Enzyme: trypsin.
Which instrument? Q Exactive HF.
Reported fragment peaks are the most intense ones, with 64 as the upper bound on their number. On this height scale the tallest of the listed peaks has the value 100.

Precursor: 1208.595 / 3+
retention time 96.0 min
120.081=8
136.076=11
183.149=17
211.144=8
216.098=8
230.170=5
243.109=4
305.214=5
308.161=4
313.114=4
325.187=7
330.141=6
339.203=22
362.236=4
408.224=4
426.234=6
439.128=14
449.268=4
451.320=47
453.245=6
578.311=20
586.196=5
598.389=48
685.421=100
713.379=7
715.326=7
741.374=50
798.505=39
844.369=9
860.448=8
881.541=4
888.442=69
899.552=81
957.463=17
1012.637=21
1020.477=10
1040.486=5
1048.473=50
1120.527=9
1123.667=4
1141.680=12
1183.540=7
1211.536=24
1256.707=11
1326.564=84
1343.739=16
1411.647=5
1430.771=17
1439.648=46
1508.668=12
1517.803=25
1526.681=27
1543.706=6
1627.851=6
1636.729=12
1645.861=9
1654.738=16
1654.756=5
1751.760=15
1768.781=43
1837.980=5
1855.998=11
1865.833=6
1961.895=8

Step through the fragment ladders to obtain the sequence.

Precursor (3+) at m/z 1208.595: neutral mass 3622.763 Da.

From the C-terminus, the y series, with water plus one proton (19.018) as its origin:
y1 451.320: +432.302 = K(+304.21)
y2 598.389: +147.069 = F
y3 685.421: +87.032 = S
y4 798.505: +113.084 = L/I
y5 899.552: +101.047 = T
y6 1012.637: +113.085 = L/I
y7 1141.680: +129.043 = E
y8 1256.707: +115.027 = D
y9 1343.739: +87.032 = S
y10 1430.771: +87.032 = S
y11 1517.803: +87.032 = S
y12 1645.861: +128.058 = Q
y14 1855.998: +210.137 = possibly L/I + P (order not shown)
What remains between the final y ion and the whole peptide (MH+)? 1767.77 = unidentified residues

Beginning at a proton (1.007), read the b ions from the N-terminus:
b1 362.236: +361.229 = G with the terminal +304.21
b2 449.268: +87.032 = S
b3 578.311: +129.043 = E
b4 741.374: +163.063 = Y
b5 888.442: +147.068 = F
b6 1048.473: +160.031 = C(+57.02)
b7 1211.536: +163.063 = Y
b8 1326.564: +115.028 = D
b9 1439.648: +113.084 = L/I
b10 1526.681: +87.033 = S
b11 1654.738: +128.057 = Q
b12 1768.781: +114.043 = N
b13 1865.833: +97.052 = P

The complement of y 1645.861 lies 113.08 from b 1865.833: L/I

For the matched peptide, (tmtpro)-GSEYFC(cam)YDLSQNPIQSSSDEITLSFK(tmtpro), the calculated mass is 3622.763 Da. The ladders do not distinguish L from I.

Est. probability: 99%
Annotation:
120.081: immonium F
136.076: immonium Y
183.149: int PI-CO
211.144: int PI
216.098: int SQ
243.109: int QN
305.214: tag ion
325.187: int NPI
330.141: int SQN
339.203: int PIQ
362.236: b1+
426.234: int PIQS
439.128: int C(cam)YD
449.268: b2+
451.320: y1+
453.245: int QNPI
578.311: b3+
586.196: int FC(cam)YD
598.389: y2+
685.421: y3+
713.379: a4+
741.374: b4+
798.505: y4+
860.448: a5+
881.541: y5-H2O+
888.442: b5+
899.552: y5+
1012.637: y6+
1020.477: a6+
1048.473: b6+
1123.667: y7-H2O+
1141.680: y7+
1183.540: a7+
1211.536: b7+
1256.707: y8+
1326.564: b8+
1343.739: y9+
1411.647: a9+
1430.771: y10+
1439.648: b9+
1508.668: b10-H2O+
1517.803: y11+
1526.681: b10+
1627.851: y12-H2O+
1636.729: b11-H2O+
1645.861: y12+
1654.738: b11+
1751.760: b12-NH3+
1768.781: b12+
1837.980: y14-H2O+
1855.998: y14+
1865.833: b13+
1961.895: b14-NH3+